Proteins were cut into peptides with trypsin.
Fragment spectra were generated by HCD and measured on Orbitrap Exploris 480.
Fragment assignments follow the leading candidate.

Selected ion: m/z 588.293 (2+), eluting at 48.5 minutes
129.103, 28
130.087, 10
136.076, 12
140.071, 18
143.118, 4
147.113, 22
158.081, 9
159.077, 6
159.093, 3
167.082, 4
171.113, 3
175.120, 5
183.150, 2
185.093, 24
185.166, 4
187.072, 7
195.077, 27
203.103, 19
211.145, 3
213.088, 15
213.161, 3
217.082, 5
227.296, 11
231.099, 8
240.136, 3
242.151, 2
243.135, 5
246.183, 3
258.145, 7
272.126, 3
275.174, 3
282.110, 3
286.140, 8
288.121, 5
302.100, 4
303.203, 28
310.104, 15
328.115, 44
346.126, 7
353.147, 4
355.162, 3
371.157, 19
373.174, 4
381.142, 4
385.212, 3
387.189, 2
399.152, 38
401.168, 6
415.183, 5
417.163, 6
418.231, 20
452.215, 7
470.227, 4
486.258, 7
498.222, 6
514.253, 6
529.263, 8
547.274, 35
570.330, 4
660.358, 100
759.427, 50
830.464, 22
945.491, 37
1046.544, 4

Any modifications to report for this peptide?
Negative.

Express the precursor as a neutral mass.
Evaluating 2 × (m/z − 1.00728) gives 1174.571 Da.

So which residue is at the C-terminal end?
K, lysine.

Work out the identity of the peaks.
129.103 y1-H2O | 130.087 y1-NH3 | 143.118 internal AV-CO | 147.113 y1 | 159.077 internal DA-CO | 171.113 internal AV | 185.166 internal VI-CO | 187.072 internal DA | 203.103 a2 | 213.088 b2-H2O | 213.161 internal VI | 217.082 internal TD | 231.099 b2 | 243.135 internal IE | 246.183 y2 | 272.126 internal DGV | 286.140 internal DAV | 288.121 internal TDA | 302.100 internal EDG | 303.203 y3 | 328.115 b3-H2O | 346.126 b3 | 387.189 internal TDAV | 399.152 b4-H2O | 401.168 internal EDGV | 415.183 internal IEDG | 417.163 b4 | 418.231 y4 | 498.222 b5-H2O | 529.263 y5-H2O | 547.274 y5 | 660.358 y6 | 759.427 y7 | 830.464 y8 | 945.491 y9 | 1046.544 y10

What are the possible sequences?
ETDAVIEDGVK, probability 99%

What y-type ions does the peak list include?
y1, y2, y3, y4, y5, y6, y7, y8, y9 and y10.